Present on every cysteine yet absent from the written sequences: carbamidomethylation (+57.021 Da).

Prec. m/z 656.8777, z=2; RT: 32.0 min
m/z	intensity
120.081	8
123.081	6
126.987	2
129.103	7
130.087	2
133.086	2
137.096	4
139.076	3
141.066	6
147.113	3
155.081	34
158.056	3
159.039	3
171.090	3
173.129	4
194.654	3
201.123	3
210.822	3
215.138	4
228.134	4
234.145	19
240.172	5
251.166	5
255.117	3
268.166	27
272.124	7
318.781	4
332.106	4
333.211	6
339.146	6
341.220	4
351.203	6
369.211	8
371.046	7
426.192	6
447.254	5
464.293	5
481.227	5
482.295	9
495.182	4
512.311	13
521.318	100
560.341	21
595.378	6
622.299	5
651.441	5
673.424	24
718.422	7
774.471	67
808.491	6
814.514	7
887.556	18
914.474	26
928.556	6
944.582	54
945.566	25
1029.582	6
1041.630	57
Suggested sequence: [+43.0058]-N[+0.9840]IPGITLLNVSK
Certainty: 99%
Alternative assignments: nothing close
PTMs: carbamylation on the N-terminus and deamidation on N1; Matched intensity: 71%; Source protein: Large ribosomal subunit protein uL4 (RPL4, P36578); Position in protein: 223-234; Measured neutral mass: 1311.741 Da
Fragment assignments:
| m/z | ion |
|---|---|
| 147.113 | y1 |
| 234.145 | y2 |
| 333.211 | y3 |
| 447.254 | y4 |
| 560.341 | y5 |
| 673.424 | y6 |
| 774.471 | y7 |
| 887.556 | y8 |
| 944.582 | y9 |
| 1041.630 | y10 |
| 521.318 | y10 2+ |
| 159.039 | b1 |
| 272.124 | b2 |
| 129.103 | y1-H2O |
| 130.087 | y1-NH3 |
| 512.311 | y10-H2O 2+ |
| 155.081 | internal PG |
| 215.138 | internal IT |
| 228.134 | internal LN |
| 268.166 | internal IPG |
| 341.220 | internal LLN |
| 369.211 | internal PGIT |
| 482.295 | internal PGITL |
| 595.378 | internal PGITLL |

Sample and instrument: This sample is of Homo sapiens origin. Experimental condition: run type: fraction series; strain: HEK293; material: cells; fraction: 11. Proteins were subjected to digestion with trypsin. Fragmentation: HCD.